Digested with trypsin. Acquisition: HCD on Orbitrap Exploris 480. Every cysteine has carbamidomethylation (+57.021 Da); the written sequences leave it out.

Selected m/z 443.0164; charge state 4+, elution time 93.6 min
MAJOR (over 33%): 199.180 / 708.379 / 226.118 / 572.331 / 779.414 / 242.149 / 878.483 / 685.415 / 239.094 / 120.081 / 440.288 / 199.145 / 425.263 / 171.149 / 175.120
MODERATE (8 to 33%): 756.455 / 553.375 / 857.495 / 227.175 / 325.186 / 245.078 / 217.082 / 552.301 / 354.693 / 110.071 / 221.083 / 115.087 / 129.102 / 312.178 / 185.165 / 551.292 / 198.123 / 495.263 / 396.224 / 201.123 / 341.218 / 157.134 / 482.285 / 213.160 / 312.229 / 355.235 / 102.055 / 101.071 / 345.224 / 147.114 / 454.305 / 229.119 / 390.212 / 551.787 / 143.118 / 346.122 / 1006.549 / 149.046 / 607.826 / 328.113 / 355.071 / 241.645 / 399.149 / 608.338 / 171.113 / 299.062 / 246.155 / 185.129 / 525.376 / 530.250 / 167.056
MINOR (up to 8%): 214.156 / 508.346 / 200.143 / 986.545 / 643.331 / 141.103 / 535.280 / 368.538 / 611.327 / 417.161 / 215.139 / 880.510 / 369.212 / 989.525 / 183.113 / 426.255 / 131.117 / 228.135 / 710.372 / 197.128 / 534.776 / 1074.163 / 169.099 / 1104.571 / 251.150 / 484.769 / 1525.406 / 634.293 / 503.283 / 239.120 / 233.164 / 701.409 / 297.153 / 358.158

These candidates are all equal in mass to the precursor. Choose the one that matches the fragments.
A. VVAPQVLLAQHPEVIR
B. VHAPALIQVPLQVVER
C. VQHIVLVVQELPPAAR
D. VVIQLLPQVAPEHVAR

Best fit: D
b and y ions that find a matching peak: 3 for A, 1 for B, 3 for C and 18 for D.

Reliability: confident, 99%
Assignments:
mz,ion
175.120,y1
246.155,y2
345.224,y3
482.285,y4
241.645,y4++
611.327,y5
708.379,y6
354.693,y6++
779.414,y7
390.212,y7++
878.483,y8
1006.549,y9
552.301,y10++
368.538,y10+++
199.145,b2
312.229,b3
440.288,b4
553.375,b5
989.525,y9-NH3
495.263,y9-NH3++
171.149,a2
525.376,a5
325.186,internal-PQV
341.218,internal-VIQ
355.235,internal-IQL
396.224,internal-PQVA
454.305,internal-VIQL
101.071,Q immonium
102.055,E immonium
110.071,H immonium
Probable co-eluting peptide: LLDETALFLHR, 3+, precursor 443.25. Ions: b2 227.175, y2 312.178, y3 425.263, y4 572.331, b6 643.331, y5 685.415, y6 756.455, y7 857.495, y8 986.545